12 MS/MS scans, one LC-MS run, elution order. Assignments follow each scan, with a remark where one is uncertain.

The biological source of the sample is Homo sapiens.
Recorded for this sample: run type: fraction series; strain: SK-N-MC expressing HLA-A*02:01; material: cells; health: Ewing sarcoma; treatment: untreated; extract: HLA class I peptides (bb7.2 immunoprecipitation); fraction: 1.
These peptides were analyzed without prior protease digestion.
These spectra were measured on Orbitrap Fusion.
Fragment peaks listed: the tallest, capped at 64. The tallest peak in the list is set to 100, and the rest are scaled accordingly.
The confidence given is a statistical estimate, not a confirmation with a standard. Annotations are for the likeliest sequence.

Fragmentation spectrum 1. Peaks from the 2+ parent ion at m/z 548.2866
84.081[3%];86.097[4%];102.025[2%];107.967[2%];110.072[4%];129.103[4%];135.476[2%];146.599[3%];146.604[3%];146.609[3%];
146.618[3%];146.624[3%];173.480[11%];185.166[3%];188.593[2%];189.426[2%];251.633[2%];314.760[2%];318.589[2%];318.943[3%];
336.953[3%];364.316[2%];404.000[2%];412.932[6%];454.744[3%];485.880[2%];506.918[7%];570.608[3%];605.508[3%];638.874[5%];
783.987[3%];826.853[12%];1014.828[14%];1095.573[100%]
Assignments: none made
Assignment: no peptide assigned

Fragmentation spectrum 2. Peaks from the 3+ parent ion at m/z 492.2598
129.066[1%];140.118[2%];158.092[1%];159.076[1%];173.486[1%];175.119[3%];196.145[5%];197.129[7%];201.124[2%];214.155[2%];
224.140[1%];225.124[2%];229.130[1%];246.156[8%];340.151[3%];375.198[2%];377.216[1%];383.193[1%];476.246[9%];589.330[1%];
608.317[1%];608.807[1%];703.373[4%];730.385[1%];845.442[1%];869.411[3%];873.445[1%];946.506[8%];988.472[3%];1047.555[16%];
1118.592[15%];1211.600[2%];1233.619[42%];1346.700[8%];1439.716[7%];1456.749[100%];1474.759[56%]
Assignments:
mz,ion
158.09,y1-NH3
175.12,y1
214.16,a2
224.14,b2-H2O
225.12,b2-NH3
229.13,y2-NH3
246.16,y2
340.15,b3-NH3
375.20,y3
476.25,y4
589.33,y5
703.37,y6
869.41,b8-NH3
946.51,y8
1047.56,y9
1118.59,y10
1211.60,b11-H2O
1233.62,y11
1346.70,y12
1474.76,prec
Assignment: QLDATSRNITEAR (confidence 99%)

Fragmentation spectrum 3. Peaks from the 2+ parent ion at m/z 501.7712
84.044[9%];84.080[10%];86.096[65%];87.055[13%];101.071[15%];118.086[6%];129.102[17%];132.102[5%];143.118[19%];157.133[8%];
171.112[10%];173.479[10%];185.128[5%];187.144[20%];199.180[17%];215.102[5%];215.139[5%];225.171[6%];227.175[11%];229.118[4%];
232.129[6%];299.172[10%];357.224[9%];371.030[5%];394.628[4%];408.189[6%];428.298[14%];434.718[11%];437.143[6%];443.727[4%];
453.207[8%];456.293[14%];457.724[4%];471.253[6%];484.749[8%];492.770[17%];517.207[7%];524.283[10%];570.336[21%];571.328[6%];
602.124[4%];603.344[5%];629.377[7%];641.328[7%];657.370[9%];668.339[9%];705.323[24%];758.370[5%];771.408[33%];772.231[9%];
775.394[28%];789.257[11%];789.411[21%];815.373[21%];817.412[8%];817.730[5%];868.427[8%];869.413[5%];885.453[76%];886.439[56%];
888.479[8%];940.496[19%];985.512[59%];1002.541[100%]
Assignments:
mz,ion
86.10,immonium L/I
87.06,immonium N
118.09,y1
215.10,y2-NH3
232.13,y2
357.22,b3
428.30,a4
434.72,b8-NH3++
456.29,b4
492.77,prec-H2O++
570.34,b5
629.38,a6
657.37,b6
771.41,b7
868.43,b8-NH3
885.45,b8
Assignment: RISVNSNNV (confidence 95%)

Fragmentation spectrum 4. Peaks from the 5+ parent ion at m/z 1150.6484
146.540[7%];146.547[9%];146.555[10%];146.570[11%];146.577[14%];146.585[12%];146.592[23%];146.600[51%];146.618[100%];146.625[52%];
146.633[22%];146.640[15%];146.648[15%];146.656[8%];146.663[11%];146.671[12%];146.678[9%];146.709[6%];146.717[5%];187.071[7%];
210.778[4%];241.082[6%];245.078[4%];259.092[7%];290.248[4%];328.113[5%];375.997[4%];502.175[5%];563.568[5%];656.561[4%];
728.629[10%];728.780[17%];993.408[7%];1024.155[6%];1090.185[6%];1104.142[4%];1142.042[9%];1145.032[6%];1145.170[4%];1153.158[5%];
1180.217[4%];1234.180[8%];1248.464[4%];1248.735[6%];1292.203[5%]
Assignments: none made
Assignment: unidentified

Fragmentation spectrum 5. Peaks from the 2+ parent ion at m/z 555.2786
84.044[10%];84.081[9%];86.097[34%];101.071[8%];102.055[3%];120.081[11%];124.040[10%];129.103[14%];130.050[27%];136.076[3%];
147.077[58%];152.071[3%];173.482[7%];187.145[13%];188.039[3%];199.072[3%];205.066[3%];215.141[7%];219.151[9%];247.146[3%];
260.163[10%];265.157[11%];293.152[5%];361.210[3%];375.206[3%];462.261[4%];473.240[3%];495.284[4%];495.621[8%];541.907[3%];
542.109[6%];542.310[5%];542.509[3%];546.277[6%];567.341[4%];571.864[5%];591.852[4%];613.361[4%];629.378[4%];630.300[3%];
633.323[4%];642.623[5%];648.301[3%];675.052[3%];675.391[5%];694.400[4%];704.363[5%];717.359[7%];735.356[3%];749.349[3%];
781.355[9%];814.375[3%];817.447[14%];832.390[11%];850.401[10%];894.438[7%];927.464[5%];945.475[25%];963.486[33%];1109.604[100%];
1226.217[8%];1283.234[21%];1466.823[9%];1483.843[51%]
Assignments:
mz,ion
84.04,immonium E-H2O
86.10,immonium L/I
101.07,immonium Q
102.06,immonium E
120.08,immonium F
130.05,y1-NH3
147.08,y1
219.15,a2
247.15,b2
260.16,y2
361.21,y3
375.21,b3
462.26,y4
546.28,prec-H2O++
630.30,b6-H2O
648.30,b6
735.36,y7
749.35,b7
832.39,b8-H2O
850.40,b8
945.48,b9-H2O
963.49,b9
Assignment: FVQGSETTLQ (confidence 95%)

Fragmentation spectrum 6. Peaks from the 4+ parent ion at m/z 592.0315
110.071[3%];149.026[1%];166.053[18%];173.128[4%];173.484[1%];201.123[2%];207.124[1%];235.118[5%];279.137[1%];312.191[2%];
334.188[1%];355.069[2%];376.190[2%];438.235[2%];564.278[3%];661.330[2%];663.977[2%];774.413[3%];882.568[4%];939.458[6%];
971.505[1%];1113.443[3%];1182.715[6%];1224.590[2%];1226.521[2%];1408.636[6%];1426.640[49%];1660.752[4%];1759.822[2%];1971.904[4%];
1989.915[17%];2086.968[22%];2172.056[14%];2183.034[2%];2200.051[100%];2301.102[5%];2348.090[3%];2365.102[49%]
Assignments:
mz,ion
110.07,immonium H
166.05,y1
173.13,a2
201.12,b2
207.12,PH-CO internal
235.12,PH internal
279.14,y2
312.19,y3-CH4SO
334.19,PHV internal
376.19,y3
564.28,PHVTE internal
661.33,PHVTEP internal
663.98,b19+++
939.46,y8
1224.59,b12
1408.64,b14-H2O
1426.64,b14
1660.75,b16
1759.82,b17
1971.90,b19-H2O
1989.92,b19
2086.97,b20
2172.06,a21
2183.03,b21-NH3
2200.05,b21
2365.10,prec
Assignment: SLLGHHHGQGAESDPHVTEPLM(ox) (confidence 90%)

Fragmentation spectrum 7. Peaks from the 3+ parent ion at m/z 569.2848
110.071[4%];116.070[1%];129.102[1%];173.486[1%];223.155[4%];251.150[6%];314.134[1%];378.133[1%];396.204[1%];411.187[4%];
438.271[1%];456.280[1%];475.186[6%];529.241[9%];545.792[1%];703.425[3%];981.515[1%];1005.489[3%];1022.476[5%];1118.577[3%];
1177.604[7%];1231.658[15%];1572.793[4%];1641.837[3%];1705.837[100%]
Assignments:
mz,ion
110.07,immonium H
223.16,a2
251.15,b2
314.13,y3-CH4SO
378.13,y3
396.20,b3-H2O
411.19,y4-CH4SO
475.19,y4
529.24,b4
703.43,PKNHIL internal
1005.49,b8
1118.58,b9
1177.60,y10
1231.66,b10
1572.79,b13
1705.84,prec
Assignment: HLYDPKNHILPPM(ox)D (confidence 99%)

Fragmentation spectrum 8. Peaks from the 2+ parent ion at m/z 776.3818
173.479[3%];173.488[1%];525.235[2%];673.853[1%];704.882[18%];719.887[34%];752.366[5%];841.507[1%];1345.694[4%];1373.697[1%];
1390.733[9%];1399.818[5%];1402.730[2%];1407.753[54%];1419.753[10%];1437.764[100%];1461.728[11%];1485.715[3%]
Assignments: none made
Assignment: unassigned

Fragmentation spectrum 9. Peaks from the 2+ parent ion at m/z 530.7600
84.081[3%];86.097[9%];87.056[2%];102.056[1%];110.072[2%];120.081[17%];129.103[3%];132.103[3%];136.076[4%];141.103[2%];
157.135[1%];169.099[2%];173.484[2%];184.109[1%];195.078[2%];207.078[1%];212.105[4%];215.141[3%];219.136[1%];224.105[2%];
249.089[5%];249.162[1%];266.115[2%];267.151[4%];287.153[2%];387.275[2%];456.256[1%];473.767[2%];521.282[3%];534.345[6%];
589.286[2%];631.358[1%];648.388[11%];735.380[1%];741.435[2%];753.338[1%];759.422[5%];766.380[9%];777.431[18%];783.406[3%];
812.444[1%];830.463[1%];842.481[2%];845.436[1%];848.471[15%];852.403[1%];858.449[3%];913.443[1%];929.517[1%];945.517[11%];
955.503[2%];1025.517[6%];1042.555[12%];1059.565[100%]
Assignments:
mz,ion
84.08,immonium K-NH3
87.06,immonium N
102.06,immonium E
120.08,immonium F
267.15,a2
766.38,y7
913.44,y8
Assignment: FFNEKTFGA (confidence 40%)

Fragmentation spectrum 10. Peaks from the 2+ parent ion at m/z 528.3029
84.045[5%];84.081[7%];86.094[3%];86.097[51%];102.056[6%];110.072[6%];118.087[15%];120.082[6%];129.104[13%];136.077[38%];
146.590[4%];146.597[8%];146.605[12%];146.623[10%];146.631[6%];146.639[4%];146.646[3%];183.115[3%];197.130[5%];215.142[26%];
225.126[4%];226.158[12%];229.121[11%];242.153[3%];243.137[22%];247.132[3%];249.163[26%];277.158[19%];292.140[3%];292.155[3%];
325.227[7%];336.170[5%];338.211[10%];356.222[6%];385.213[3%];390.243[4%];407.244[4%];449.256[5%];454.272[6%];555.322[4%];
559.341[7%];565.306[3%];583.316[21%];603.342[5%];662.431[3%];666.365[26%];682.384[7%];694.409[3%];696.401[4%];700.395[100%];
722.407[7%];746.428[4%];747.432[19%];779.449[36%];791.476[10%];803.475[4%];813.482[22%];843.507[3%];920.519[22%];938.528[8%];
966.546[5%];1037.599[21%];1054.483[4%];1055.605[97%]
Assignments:
mz,ion
84.05,immonium E-H2O
84.08,immonium K-NH3
86.10,immonium L/I
102.06,a1
118.09,y1
215.14,a2
225.13,b2-H2O
226.16,PK internal
229.12,y2-H2O
243.14,b2
247.13,y2
325.23,PKV internal
338.21,b3-H2O
356.22,b3
407.24,y7++
454.27,PKVE internal
583.32,PKVEE internal
603.34,y5
662.43,b6-H2O
682.38,y6-H2O
700.40,y6
791.48,b7-H2O
813.48,y7
920.52,b8-H2O
938.53,b8
1055.61,prec
Assignment: ELLPKVEEV (confidence 95%)
Looks chimeric with: YILPTHIQA, charge 2, m/z 528.30; its peaks: b2 277.16, b3 390.24, y6 666.37, y7 779.45, b8 966.55

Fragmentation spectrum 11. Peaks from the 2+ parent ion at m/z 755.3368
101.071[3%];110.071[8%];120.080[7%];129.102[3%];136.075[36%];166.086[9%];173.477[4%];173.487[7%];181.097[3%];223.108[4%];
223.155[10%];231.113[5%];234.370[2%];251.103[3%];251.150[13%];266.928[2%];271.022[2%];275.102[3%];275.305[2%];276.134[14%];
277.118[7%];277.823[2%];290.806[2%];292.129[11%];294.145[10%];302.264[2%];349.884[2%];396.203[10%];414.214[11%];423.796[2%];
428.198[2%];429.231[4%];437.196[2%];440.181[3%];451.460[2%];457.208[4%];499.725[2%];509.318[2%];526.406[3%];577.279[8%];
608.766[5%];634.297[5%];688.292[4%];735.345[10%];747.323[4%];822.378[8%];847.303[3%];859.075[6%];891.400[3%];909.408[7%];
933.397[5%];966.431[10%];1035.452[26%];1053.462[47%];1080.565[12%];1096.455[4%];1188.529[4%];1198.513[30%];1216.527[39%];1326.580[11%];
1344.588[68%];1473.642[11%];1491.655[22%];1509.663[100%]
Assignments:
mz,ion
101.07,immonium Q
110.07,immonium H
120.08,immonium F
136.08,immonium Y
166.09,y1
223.11,SY-CO internal
223.16,a2
251.10,SY internal
251.15,b2
276.13,y2-H2O
277.12,y2-NH3
292.13,YQ internal
294.15,y2
396.20,b3-H2O
414.21,b3
440.18,y3-NH3
457.21,y3
577.28,b4
608.77,b11++
634.30,b5
688.29,y6
735.35,b6
822.38,b7
891.40,b8-H2O
909.41,b8
933.40,y9
966.43,b9
1035.45,b10-H2O
1053.46,b10
1096.46,y10
1188.53,a11
1198.51,b11-H2O
1216.53,b11
1326.58,b12-H2O
1344.59,b12
1509.66,prec
Assignment: HLYYGTSSGSYQF (confidence 99%)

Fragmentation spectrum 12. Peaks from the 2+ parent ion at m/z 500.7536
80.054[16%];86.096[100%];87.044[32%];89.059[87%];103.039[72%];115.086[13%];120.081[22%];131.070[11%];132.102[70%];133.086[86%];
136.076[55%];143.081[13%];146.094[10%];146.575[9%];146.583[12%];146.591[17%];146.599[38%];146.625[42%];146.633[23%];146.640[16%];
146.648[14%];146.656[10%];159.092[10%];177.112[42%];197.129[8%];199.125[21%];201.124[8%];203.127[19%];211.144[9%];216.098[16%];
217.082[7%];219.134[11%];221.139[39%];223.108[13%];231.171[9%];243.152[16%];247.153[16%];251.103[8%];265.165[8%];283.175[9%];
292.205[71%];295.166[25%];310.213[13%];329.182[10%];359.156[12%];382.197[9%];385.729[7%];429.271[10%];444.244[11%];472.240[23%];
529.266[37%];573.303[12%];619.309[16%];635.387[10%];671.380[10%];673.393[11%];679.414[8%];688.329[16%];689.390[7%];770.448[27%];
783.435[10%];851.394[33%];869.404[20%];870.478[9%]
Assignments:
mz,ion
86.10,immonium L/I
115.09,a2
120.08,immonium F
132.10,y1
136.08,immonium Y
143.08,b2
295.17,y2
359.16,b4
382.20,y3
444.24,a5
472.24,b5
529.27,y4
619.31,b6
688.33,b7-H2O
851.39,b8-H2O
869.40,b8
Assignment: AATDIFSYL (confidence 95%)
Looks chimeric with: SQIPFPLSL, charge 2, m/z 501.29; its peaks: b2 216.10, y2 219.13, b3 329.18, y4 429.27, b5 573.30, y6 673.39, b7 783.44, b8 870.48